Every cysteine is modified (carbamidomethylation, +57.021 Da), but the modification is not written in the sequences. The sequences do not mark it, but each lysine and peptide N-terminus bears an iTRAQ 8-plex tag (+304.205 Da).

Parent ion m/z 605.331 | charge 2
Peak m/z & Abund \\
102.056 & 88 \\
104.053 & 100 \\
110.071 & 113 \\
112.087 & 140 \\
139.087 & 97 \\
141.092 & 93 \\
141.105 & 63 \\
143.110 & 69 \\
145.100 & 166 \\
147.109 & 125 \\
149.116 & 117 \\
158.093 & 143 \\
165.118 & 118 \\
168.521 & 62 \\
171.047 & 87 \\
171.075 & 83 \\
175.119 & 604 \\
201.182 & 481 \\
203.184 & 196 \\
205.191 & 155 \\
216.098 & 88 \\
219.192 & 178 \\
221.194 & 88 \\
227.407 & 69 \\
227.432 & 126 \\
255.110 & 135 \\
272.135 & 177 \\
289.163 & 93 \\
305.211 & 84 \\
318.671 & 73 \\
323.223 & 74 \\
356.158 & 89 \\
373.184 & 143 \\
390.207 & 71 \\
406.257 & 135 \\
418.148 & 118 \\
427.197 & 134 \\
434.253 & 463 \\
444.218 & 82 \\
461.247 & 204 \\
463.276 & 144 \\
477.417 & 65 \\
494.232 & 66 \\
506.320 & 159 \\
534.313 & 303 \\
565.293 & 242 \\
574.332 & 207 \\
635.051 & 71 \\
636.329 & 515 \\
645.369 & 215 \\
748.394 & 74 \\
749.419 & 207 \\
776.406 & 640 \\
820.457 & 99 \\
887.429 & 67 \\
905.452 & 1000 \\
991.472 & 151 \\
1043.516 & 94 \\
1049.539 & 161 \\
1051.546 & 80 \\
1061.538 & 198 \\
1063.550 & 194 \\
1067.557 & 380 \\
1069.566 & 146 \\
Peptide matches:
#1 EMALATNR - 99%
PTMs: only the fixed ones
Molecular formula: C43[13C]7H88N15[15N]O16S
Monoisotopic mass: 1208.6490 Da
Intensity explained: 42%
Cleavages seen: 7 of 7
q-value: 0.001
Marked peaks: y1 at 175.119, y2 at 289.163, y3 at 390.207, y4 at 461.247, y5 at 574.332, y6 at 645.369, y7 at 776.406, b1 at 434.253, b2 at 565.293, b3 at 636.329, b4 at 749.419, b5 at 820.457, y1-NH3 at 158.093, y2-NH3 at 272.135, y3-NH3 at 373.184, y4-NH3 at 444.218, a1 at 406.257, immonium E at 102.056, immonium M at 104.053, immonium R-NH3 at 112.087, whole tag at 305.211

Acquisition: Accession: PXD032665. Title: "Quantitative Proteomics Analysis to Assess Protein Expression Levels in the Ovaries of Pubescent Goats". Source species: Capra hircus. Conditions of this sample: strain: Anhui white goat; material: ovary; itraq mix: prepubertal and pubertal ovaries. Protease for the digest: trypsin. Instrument for these spectra: Q Exactive HF.